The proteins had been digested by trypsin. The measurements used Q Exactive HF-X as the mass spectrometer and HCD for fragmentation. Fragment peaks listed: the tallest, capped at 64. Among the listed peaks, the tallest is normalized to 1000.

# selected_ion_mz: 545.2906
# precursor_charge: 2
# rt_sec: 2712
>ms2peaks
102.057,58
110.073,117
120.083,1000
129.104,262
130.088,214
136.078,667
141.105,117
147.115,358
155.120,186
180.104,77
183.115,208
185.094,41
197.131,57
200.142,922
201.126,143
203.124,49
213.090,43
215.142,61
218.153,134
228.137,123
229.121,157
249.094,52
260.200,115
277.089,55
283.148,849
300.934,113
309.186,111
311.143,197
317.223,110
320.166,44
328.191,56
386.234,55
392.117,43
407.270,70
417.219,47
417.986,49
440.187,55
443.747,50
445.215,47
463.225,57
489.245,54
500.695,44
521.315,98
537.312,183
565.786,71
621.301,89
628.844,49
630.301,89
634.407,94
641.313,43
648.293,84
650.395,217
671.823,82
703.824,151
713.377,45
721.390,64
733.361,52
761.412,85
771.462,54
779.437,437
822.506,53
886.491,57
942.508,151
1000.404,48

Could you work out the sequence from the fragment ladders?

The precursor has m/z 545.2906 and charge 2+, which gives a neutral mass of 1088.567 Da.

Series: y; read from: C-terminus; start: water plus a proton (19.018):
y1 147.115: +128.097 = K
y2 218.153: +71.038 = A
y3 317.223: +99.070 = V
y5 537.312: +220.089 = a mass that would fit G + Y
y6 650.395: +113.083 = L/I
y7 779.437: +129.042 = E
y8 942.508: +163.071 = Y
Going from the last y ion to the whole peptide (MH+): 147.07 = F

With a proton (1.007) as the starting point, the b ladder from the N-terminus reads:
b2 311.143: +310.136 = a mass that would fit F + Y
b3 440.187: +129.044 = E

So far the sequence reads FYEL<gap 220.089>VAK, with masses in place of the unread parts. L = Leu or Ile.

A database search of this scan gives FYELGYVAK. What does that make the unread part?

220.089 = GY (calculated 220.085)
The whole peptide comes to 1088.554 Da, against 1088.567 measured.

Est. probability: 0.99
Fragment annotation:
- y1, 147.12
- y2, 218.15
- y3, 317.22
- y5, 537.31
- y6, 650.40
- y7, 779.44
- y8, 942.51
- b2, 311.14
- b3, 440.19
- y1-18, 129.10
- y1-17, 130.09
- y2-18, 200.14
- y2-17, 201.13
- a2, 283.15
- GYV internal, 320.17
- YELG internal, 463.23
- immonium E, 102.06
- immonium F, 120.08
- immonium Y, 136.08